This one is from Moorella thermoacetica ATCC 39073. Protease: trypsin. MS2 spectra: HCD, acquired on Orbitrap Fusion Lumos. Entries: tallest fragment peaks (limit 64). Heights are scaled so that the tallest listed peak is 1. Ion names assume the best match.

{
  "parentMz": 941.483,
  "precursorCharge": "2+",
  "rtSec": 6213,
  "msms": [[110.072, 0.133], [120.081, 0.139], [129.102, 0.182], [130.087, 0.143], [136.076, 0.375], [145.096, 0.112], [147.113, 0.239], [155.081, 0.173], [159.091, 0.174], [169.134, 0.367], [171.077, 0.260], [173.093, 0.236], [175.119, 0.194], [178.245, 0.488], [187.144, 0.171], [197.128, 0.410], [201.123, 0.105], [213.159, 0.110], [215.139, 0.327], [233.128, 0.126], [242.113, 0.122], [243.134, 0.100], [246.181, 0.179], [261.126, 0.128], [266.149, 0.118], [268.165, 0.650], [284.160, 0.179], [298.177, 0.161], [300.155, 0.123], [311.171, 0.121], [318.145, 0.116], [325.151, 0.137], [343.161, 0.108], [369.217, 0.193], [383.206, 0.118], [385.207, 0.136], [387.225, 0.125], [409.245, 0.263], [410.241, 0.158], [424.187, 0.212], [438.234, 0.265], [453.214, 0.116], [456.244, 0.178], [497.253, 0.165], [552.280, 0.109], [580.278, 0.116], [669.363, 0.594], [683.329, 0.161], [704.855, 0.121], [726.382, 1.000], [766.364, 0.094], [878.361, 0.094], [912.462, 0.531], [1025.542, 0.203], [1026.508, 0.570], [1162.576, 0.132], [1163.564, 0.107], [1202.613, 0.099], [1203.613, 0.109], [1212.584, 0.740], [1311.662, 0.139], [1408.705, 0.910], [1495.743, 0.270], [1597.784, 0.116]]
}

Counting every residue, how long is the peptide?
The peptide has 16 residues.

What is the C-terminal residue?
Lysine, symbol K.

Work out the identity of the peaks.
147.113 (y1), 246.181 (y2), 409.245 (y3), 669.363 (y5), 726.382 (y6), 912.462 (y7), 1026.508 (y8), 1212.584 (y9), 1311.662 (y10), 1408.705 (y11), 704.855 (y11++), 1495.743 (y12), 173.093 (b2), 387.225 (b4), 129.102 (y1-H2O), 130.087 (y1-NH3), 155.081 (b2-H2O), 268.165 (b3-H2O), 369.217 (b4-H2O), 456.244 (b5-H2O), 145.096 (a2), 169.134 (PV-CO internal), 187.144 (TL-CO internal), 197.128 (PV internal), 215.139 (TL internal), 233.128 (PY-CO internal), 261.126 (PY internal), 266.149 (SPV-H2O internal), 284.160 (SPV internal), 318.145 (GPY internal), 383.206 (PVW internal), 385.207 (TSPV internal), 424.187 (PYY internal), 497.253 (PVWN internal), 683.329 (PVWNW internal), 136.076 (imm(Y)), 159.091 (imm(W))

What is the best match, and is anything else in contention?
ATLTSPVWNWGPYYVK
Confidence: 0.99

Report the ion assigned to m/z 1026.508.
The ion y8 gives the peak at m/z 1026.508; it corresponds to the last 8 residues (NWGPYYVK), charge 1+.

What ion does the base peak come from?
m/z 726.382: y6, the last 6 residues (GPYYVK), charge 1+.

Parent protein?
Nucleoside-binding protein (Moth_1953, Q2RH38), residues 262 to 277 (not unique: other genes encoding it, 3).